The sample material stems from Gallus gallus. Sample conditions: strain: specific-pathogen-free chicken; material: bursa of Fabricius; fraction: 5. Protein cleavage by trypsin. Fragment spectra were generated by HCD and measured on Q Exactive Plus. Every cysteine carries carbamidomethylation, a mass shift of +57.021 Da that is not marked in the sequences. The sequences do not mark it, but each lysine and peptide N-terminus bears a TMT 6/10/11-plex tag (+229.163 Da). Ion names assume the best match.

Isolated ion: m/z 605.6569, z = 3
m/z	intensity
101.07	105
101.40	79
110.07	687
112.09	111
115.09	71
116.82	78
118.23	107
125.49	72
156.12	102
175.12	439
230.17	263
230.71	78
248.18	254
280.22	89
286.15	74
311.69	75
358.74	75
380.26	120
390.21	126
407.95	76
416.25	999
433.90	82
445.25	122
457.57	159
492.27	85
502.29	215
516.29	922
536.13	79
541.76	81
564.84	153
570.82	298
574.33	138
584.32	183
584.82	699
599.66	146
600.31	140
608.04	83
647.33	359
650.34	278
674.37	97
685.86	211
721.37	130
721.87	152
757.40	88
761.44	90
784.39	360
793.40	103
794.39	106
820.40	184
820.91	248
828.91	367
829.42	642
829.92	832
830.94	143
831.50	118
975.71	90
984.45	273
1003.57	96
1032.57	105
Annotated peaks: y1 at 175.12 | y4 at 445.25 | y5 at 516.29 | y6 at 647.33 | y7 at 784.39 | y9 at 984.45 | b2^2+ at 358.74 | b3 at 831.50 | b3^2+ at 416.25 | b6^2+ at 584.82 | b7^2+ at 650.34 | b8^2+ at 685.86 | b9^2+ at 721.37 | y2-NH3 at 286.15 | precursor-H2O^3+ at 599.66 | immonium Q at 101.07 | immonium H at 110.07 | immonium R-NH3 at 112.09 | tag ion at 230.17 | b9^2+ isotope at 721.87
Peptide matches:
1. KEDAEHMAAAQR, 0.99
Chemical formula: C70[13C]8H129N21[15N]2O24S; Matched intensity: 51%; Cleavages seen: 8 of 11; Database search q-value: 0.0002; Protein's organism: Gallus gallus; Measured neutral mass: 1813.949 Da